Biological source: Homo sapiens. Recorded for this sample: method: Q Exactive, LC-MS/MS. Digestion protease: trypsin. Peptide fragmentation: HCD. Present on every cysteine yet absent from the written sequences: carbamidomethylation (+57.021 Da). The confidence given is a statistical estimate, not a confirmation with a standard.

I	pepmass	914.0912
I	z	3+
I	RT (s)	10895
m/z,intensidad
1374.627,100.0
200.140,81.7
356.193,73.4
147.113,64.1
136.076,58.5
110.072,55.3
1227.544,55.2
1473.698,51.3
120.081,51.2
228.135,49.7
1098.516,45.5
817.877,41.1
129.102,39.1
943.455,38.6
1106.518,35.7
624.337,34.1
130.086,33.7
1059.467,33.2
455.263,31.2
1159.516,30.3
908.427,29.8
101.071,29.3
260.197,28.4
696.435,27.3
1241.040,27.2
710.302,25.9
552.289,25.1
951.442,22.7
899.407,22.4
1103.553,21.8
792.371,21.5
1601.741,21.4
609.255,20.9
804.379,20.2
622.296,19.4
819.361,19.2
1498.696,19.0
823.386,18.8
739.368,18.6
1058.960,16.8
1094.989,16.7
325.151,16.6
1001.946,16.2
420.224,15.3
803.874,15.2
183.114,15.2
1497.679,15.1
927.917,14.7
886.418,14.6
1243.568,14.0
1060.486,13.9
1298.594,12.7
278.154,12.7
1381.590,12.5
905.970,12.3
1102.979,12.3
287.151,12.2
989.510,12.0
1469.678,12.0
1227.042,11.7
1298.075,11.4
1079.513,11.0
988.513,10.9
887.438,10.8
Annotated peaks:
y1 +K: 147.113
y2 +L: 260.197
y5 +SNY: 624.337
y6 +N[Deamidated]: 739.368
y7 +F: 886.418
y8 +G: 943.455
y9 +Y: 1106.518
y10 +H: 1243.568
y10^2: 622.296
y13^2 +SCF: 819.361
y18^2: 1094.989
b4: 552.289
b8: 988.513
b9 +D: 1103.553
b12 +SCF: 1497.679
b13^2 +H: 817.877
b14^2 +Y: 899.407
b15^2 +G: 927.917
b17^2 +FN[Deamidated]: 1058.960
b19^2 +SN: 1159.516
b20^2 +Y: 1241.040
y1-H2O: 129.102
y1-NH3: 130.086
b2-NH3: 287.151
prec-NH3^3: 908.427
imm. H: 110.072
imm. F: 120.081
imm. Y: 136.076
b8+i: 989.510
b17^2+i: 1059.467
Putative peptide: FRFTPPLEDSCFHYGFN[Deamidated]SNYLK
P(correct): 98%
PTMs: deamidation on N17
Molecular formula: C128H174N30O36S
Explained intensity: 48%
Cleavages seen: 12 of 21
Source protein: Epoxide hydrolase 1 (EPHX1, P07099)
Location: 70-91
Measured neutral mass: 2739.252 Da
Order not shown by the fragments: F1-T4, P5-E8, S10-F12, S18-N19